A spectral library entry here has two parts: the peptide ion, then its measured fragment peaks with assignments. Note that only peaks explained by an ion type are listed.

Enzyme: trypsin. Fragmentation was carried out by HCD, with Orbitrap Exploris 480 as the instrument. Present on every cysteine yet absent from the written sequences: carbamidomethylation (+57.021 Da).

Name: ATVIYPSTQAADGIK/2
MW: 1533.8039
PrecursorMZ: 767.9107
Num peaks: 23
129.102 14 y1-H2O
136.075 42 imm. Y
147.112 13 y1
155.082 8 b2-H2O
173.092 12 b2
201.123 7 internal TV
213.159 9 internal VI
249.160 6 internal IY-CO
254.149 81 b3-H2O
272.160 28 b3
277.155 7 internal IY
317.220 6 y3
357.248 13 a4
385.246 14 b4
494.255 10 y10²⁺
503.285 8 y5
574.325 9 y6
575.789 6 y11²⁺
803.413 7 y8
890.451 14 y9
987.504 100 y10
1150.572 38 y11
1263.648 7 y12
Probability correct: 99%

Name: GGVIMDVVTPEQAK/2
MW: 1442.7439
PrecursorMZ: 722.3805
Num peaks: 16
129.102 83 y1-H2O
130.086 23 y1-NH3
147.112 40 y1
200.138 17 y2-H2O
201.123 27 y2-NH3
214.117 100 b3
299.205 18 a4
327.203 24 b4
355.160 34 internal PEQ
555.283 17 y5-NH3
572.300 86 y5
673.349 38 y6
772.421 47 y7
871.477 32 y8
986.517 53 y9
1117.557 38 y10
Probability correct: 99%

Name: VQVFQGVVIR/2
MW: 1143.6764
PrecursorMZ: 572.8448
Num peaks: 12
120.080 100 imm. F
158.091 7 y1-NH3
175.118 64 y1
200.139 15 a2
211.107 16 b2-NH3
228.133 60 b2
288.202 14 y2
327.203 11 b3
543.357 17 y5
671.423 16 y6
818.485 48 y7
917.553 66 y8
Probability correct: 99%

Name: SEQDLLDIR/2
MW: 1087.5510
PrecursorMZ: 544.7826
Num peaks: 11
158.091 15 y1-NH3
175.119 60 y1
189.087 60 a2
217.082 36 b2
288.203 100 y2
403.230 31 y3
516.312 16 y4
629.396 22 y5
744.428 43 y6
855.453 18 y7-NH3
872.482 42 y7
Probability correct: 99%

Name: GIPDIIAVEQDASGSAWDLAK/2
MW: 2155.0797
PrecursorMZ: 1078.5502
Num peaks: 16
143.117 21 a2
159.090 15 imm. W
326.169 100 internal IPD
383.189 15 b4
439.250 27 internal IPDI
496.273 37 b5
510.291 41 internal PDIIA
609.353 25 b6
632.333 25 y5
790.408 12 y7
1005.487 32 y10
1120.513 26 y11
1248.573 21 y12
1377.623 56 y13
1476.680 50 y14
1547.712 68 y15
Probability correct: 99%